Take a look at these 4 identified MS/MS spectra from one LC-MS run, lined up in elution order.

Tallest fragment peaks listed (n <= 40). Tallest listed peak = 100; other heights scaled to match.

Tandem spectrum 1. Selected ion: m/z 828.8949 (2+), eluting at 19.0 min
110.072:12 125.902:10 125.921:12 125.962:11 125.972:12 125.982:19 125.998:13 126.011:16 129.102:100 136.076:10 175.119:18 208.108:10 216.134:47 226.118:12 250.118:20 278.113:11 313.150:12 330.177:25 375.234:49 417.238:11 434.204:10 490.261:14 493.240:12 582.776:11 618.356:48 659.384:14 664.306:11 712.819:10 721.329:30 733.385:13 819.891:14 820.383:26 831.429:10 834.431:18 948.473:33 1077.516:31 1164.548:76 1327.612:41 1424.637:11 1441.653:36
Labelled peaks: {"y1": 175.119, "y3": 375.234, "y4": 490.261, "y5": 618.356, "y6": 733.385, "y7": 834.431, "y8": 948.473, "y9": 1077.516, "y10": 1164.548, "y10^2": 582.776, "y11": 1327.612, "y11^2": 664.306, "y12": 1441.653, "y12^2": 721.329, "b2": 216.134, "b3": 330.177, "b4": 493.240, "y12-17": 1424.637, "y12-17^2": 712.819, "b3-17": 313.150, "p-18^2": 819.891, "p-17^2": 820.383, "internal NY-28": 250.118, "internal NY": 278.113, "imm. Y": 136.076}
ID: SKNYSENTDKDLSR
Certainty: confident
Elemental formula: C67H109N21O28 | Error: +0.1 ppm | Bonds covered: 11 of 13 | From protein: PHD finger protein 20 (PHF20, Q9BVI0)

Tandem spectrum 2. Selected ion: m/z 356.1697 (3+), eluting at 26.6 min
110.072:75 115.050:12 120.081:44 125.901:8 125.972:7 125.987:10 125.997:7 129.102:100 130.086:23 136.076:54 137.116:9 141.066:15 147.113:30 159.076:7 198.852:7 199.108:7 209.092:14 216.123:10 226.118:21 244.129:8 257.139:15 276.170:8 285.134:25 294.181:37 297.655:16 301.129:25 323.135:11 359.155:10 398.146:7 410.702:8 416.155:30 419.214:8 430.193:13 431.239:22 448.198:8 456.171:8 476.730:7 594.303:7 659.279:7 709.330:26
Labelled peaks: {"y1": 147.113, "y2": 294.181, "y3": 431.239, "y3^2": 216.123, "y4": 594.303, "y4^2": 297.655, "y5": 709.330, "y6^2": 419.214, "y7^2": 476.730, "b1": 115.050, "y1-18": 129.102, "y1-17": 130.086, "y2-18": 276.170, "y6-17^2": 410.702, "b4-17": 456.171, "internal DK": 244.129, "internal HF-28": 257.139, "internal HF": 285.134, "internal YH": 301.129, "internal DKD": 359.155, "internal DYH": 416.155, "internal YHF": 448.198, "imm. H": 110.072, "imm. F": 120.081, "imm. Y": 136.076}
ID: [+43.0058]-ADKDYHFK
Certainty: confident
Elemental formula: C48H67N13O15 | Error: -0.6 ppm | Bonds covered: 7 of 7 | From protein: Nucleophosmin (NPM1, P06748)

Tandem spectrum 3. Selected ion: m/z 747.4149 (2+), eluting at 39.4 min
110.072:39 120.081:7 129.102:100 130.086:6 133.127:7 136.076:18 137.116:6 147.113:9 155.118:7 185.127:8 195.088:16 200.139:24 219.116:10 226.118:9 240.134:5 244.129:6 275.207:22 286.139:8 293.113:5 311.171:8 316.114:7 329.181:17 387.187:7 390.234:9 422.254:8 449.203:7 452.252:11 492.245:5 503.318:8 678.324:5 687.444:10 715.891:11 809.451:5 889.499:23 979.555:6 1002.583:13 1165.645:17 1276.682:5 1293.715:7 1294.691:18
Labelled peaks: {"y1": 147.113, "y2": 275.207, "y3": 390.234, "y4": 503.318, "y6": 687.444, "y8": 889.499, "y9": 1002.583, "y10": 1165.645, "y11": 1294.691, "b2": 200.139, "b3": 329.181, "b4": 492.245, "y1-18": 129.102, "y1-17": 130.086, "y11-18": 1276.682, "b3-18": 311.171, "internal AL": 185.127, "internal DK": 244.129, "internal EY": 293.113, "internal LSDA": 387.187, "imm. Y": 136.076}
ID: AKEYLSDALLDKK
Certainty: confident
Elemental formula: C67H112N16O22 | Error: +1.0 ppm | Bonds covered: 9 of 12 | From protein: Kinase D-interacting substrate of 220 kDa (KIDINS220, Q9ULH0)

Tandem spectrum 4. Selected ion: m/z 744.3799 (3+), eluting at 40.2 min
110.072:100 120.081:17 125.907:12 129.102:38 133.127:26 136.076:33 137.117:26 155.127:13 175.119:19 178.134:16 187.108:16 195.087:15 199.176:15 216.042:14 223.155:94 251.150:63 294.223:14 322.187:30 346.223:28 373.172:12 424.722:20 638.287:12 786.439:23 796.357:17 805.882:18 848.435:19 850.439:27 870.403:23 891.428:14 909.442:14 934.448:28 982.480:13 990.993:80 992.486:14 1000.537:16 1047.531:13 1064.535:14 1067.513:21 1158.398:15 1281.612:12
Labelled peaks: {"y1": 175.119, "y2": 322.187, "y7": 848.435, "y7^2": 424.722, "y14^2": 805.882, "y15^2": 870.403, "y16^2": 934.448, "y17^2": 990.993, "y18^2": 1047.531, "b2": 251.150, "y17-17^2": 982.480, "b3-18": 346.223, "a2": 223.155, "imm. H": 110.072, "imm. F": 120.081, "imm. Y": 136.076}
ID: HIIKEYAENIGDGRSPEFR
Certainty: fairly confident
Elemental formula: C98H151N29O31 | Error: +2.1 ppm | Bonds covered: 8 of 18 | From protein: Beta-catenin-like protein 1 (CTNNBL1, Q8WYA6)

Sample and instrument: Origin (species): Homo sapiens. The sample: strain: DG75; material: Burkitt lymphoma cells; extract: phosphotyrosine enrichment; method: Q Exactive LC-MS/MS. Proteins were cut into peptides with trypsin. Frag. method: HCD.